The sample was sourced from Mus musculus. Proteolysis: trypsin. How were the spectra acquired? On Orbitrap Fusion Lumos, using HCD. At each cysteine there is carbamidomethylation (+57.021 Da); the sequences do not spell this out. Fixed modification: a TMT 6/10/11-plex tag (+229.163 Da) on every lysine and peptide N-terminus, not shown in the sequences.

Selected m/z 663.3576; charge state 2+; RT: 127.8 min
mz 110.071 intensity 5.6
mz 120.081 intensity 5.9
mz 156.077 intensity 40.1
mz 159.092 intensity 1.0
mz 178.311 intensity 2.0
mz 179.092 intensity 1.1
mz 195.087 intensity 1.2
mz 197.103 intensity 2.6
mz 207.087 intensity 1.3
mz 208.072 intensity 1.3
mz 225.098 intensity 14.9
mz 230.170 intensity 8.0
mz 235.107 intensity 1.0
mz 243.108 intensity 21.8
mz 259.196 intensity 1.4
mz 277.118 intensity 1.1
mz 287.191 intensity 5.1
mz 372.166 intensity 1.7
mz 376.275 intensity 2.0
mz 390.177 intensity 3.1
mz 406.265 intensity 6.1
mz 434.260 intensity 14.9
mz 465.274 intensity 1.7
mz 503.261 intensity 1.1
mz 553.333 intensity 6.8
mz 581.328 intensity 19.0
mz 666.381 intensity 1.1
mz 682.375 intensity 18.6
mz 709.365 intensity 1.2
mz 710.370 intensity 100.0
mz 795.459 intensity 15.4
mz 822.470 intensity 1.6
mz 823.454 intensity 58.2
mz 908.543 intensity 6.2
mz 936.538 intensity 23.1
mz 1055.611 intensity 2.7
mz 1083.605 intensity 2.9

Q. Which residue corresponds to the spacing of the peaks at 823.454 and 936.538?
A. A difference of 113.084 is observed; it matches leucine or isoleucine (L/I), residue mass 113.084.

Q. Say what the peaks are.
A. immonium H 110.071, immonium F 120.081, y1 156.077, y2-H2O 225.098, tag ion 230.170, internal FS 235.107, y2 243.108, a1 259.196, internal FE 277.118, b1 287.191, y3-H2O 372.166, y3 390.177, a2 406.265, b2 434.260, y4 503.261, a3 553.333, b3 581.328, a4 682.375, b4 710.370, a5 795.459, b5 823.454, a6 908.543, b6 936.538, a7 1055.611, b7 1083.605

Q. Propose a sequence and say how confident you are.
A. GFFELLFSH (prob. 0.99)

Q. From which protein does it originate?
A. UDP-glucuronosyltransferase 1A7 (Ugt1a7, Q6ZQM8), residues 116 to 124.

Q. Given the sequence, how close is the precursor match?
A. The calculated m/z is 663.3582, so the error is -0.9 ppm.

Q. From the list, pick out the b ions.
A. b1, b2, b3, b4, b5, b6 and b7.